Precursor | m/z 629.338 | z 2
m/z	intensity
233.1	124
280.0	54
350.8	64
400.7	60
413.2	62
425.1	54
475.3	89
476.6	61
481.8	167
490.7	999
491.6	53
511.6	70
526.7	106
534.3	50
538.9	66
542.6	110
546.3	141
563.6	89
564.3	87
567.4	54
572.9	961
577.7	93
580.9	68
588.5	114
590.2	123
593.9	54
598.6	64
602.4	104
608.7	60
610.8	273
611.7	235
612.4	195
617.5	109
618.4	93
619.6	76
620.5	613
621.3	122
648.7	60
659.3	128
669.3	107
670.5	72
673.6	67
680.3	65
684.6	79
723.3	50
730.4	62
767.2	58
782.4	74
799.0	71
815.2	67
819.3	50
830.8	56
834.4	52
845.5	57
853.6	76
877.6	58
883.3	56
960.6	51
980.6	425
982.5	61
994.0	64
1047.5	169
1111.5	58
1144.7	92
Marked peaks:
475.3 → y4
546.3 → y5
659.3 → y6
730.4 → y7
845.5 → y8
1047.5 → y10
1144.7 → y11
572.9 → y11++
413.2 → b4
1111.5 → b11
620.5 → precursor-H2O++
621.3 → precursor-NH3++
Peptide call: LPSDDALATQVK
ID confidence: confident, 99%
Modifications: none
Intensity explained: 31%
Backbone bonds with an ion: 8 of 11
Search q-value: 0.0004
Protein's organism: Ceratopteris richardii
Measured neutral mass: 1256.661 Da

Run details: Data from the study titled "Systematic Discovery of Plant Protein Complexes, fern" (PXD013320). The sample is from Ceratopteris richardii. Experimental condition: run type: fraction series; material: frond extract; extract: native extract, size exclusion chromatography. Proteins were subjected to digestion with trypsin. Source instrument: Orbitrap Fusion. MS2 resolution: low (0.5 m/z tolerance).